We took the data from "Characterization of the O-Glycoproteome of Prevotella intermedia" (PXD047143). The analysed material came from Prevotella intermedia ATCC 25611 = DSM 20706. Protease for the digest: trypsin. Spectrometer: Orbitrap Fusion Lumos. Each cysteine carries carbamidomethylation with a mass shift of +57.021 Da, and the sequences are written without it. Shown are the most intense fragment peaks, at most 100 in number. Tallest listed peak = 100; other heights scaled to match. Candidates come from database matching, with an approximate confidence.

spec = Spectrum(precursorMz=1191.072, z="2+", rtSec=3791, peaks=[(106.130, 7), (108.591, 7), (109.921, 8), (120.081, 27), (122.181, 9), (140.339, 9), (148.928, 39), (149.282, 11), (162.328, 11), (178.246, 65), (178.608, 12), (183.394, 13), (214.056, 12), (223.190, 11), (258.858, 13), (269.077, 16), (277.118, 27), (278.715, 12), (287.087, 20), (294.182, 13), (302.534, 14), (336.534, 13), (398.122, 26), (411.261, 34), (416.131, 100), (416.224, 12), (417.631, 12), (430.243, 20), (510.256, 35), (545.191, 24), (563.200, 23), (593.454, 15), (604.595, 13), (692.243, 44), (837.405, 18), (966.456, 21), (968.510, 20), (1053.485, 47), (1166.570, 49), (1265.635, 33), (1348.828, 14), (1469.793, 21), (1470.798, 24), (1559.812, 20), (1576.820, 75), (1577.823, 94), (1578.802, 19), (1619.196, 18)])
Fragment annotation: 510.256: y4; 837.405: y7; 966.456: y8; 1053.485: y9; 1166.570: y10; 1265.635: y11; 1576.820: y14; 287.087: b2; 416.131: b3; 563.200: b4; 692.243: b5; 1559.812: y14-NH3; 269.077: b2-H2O; 398.122: b3-H2O; 545.191: b4-H2O; 277.118: int(EF); 411.261: int(PTLV); 120.081: imm. F; 1577.823: y14 M+1
Interpretation: [Acetyl]-EDEFELPTLVLSENNVTFDK
How sure: 85%
Alternatives: another sequence or form [15%]
Mods: acetylation on the N-terminus; Calculated mass: 2380.1322 Da; Bond coverage: 11 of 19; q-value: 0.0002; Precursor neutral mass: 2380.129 Da